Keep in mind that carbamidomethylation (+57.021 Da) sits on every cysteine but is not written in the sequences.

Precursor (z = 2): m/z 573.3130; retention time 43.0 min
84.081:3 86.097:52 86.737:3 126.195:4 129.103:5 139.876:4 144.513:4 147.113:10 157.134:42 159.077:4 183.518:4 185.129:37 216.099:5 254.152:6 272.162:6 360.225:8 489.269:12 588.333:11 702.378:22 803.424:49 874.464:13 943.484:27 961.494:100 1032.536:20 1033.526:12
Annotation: 84.081 (Imm-K-NH3), 86.097 (Imm-L/I), 129.103 (y1-H2O), 147.113 (y1), 157.134 (a2), 159.077 (internal AS), 185.129 (b2), 216.099 (internal TN), 254.152 (b3-H2O), 272.162 (b3), 360.225 (y3), 489.269 (y4), 588.333 (y5), 702.378 (y6), 803.424 (y7), 874.464 (y8), 943.484 (y9-H2O), 961.494 (y9), 1032.536 (y10)
Best hit: LASATNVENVK - firm
Modifications: none; Calculated mass: 1144.6088 Da; Precursor mass error: +2.3 ppm; Share of listed intensity explained: 93%; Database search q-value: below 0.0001; Precursor neutral mass: 1144.611 Da; Order taken from the database: N9-V10

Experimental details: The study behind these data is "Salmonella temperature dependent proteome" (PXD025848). Taxonomy: Salmonella enterica subsp. enterica serovar Typhimurium str. 14028S. Experimental condition: strain: 14028s (NCTC 12023); genotype: wild type; material: whole cell lysate; treatment: growth temperature 20 °C; medium: LB medium. Digestion protease: trypsin. The experiment used Q Exactive as its mass spectrometer.